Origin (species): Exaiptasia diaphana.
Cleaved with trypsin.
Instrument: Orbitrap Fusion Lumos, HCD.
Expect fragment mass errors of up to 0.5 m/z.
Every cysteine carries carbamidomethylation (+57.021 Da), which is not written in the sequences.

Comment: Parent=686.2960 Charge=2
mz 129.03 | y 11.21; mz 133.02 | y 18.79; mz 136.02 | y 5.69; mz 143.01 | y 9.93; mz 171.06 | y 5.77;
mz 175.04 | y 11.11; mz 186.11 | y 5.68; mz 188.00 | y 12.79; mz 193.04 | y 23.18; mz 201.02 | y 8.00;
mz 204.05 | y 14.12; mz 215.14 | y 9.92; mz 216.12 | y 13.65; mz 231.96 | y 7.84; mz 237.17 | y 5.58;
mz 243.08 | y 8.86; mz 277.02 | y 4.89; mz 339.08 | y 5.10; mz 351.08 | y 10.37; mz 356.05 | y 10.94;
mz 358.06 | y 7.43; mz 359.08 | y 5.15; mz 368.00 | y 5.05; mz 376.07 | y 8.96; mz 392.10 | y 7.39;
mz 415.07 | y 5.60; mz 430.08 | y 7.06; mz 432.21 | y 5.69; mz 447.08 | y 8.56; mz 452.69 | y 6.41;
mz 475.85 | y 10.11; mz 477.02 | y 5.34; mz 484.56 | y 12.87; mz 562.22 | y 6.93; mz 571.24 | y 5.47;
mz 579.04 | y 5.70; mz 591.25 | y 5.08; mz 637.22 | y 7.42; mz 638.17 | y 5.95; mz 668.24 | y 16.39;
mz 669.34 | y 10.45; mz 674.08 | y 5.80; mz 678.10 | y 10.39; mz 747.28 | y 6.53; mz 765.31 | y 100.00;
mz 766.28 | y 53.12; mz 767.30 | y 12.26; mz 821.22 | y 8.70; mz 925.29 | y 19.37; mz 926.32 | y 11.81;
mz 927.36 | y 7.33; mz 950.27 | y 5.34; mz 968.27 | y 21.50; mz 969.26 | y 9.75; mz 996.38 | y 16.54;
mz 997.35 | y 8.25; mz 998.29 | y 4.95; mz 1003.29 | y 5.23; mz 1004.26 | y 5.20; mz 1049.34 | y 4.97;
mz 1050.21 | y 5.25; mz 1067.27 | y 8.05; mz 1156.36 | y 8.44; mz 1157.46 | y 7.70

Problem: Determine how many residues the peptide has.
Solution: It contains 12 residues.

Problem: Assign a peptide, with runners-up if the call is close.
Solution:
1. NTCACPPGYFGK (99%)

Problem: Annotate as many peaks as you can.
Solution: [(129.03, "y1-H2O"), (136.02, "imm(Y)"), (186.11, "y2-H2O"), (188.00, "a2"), (204.05, "y2"), (216.12, "b2"), (351.08, "y3"), (358.06, "b3-H2O"), (376.07, "b3"), (430.08, "b4-NH3"), (447.08, "b4"), (571.24, "y5"), (579.04, "a5"), (668.24, "y6"), (747.28, "y7-H2O"), (765.31, "y7"), (766.28, "y7+i"), (925.29, "y8"), (926.32, "y8+i"), (996.38, "y9"), (997.35, "y9+i"), (1003.29, "b9-H2O"), (1156.36, "y10"), (1157.46, "y10+i")]

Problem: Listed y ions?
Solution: y2, y3, y5, y6, y7, y8, y9 and y10.

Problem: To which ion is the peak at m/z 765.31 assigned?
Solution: Ion: y7. m/z: 765.31. Corresponds to the last 7 residues (PPGYFGK), charge 1+.

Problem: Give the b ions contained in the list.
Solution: b2, b3 and b4.

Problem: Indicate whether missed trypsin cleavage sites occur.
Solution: None.